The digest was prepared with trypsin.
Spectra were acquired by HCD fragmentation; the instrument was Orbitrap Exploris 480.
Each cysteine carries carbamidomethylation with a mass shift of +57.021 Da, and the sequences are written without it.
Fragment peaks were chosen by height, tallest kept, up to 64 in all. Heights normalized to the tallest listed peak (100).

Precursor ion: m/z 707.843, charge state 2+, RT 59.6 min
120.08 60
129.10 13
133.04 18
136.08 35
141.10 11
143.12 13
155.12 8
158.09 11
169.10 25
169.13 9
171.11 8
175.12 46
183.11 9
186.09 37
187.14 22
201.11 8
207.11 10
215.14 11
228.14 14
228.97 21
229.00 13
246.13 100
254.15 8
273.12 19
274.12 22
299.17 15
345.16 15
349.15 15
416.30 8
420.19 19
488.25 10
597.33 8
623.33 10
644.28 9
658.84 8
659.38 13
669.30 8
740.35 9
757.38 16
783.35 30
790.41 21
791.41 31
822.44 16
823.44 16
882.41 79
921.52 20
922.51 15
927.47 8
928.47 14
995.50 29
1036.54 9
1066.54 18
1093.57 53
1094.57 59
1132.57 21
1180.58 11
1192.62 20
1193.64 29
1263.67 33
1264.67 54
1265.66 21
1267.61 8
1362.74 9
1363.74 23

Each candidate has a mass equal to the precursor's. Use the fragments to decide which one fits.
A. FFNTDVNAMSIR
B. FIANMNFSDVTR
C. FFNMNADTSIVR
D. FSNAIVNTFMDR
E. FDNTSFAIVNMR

Pick D, FSNAIVNTFMDR.

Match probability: 99%
Assignments: 120.08 -> imm F, 158.09 -> y1-17, 175.12 -> y1, 207.11 -> a2, 273.12 -> y2-17, 299.17 -> int. NAI, 349.15 -> b3, 420.19 -> b4, 669.30 -> y5, 783.35 -> y6, 882.41 -> y7, 995.50 -> y8, 1066.54 -> y9, 1180.58 -> y10, 1267.61 -> y11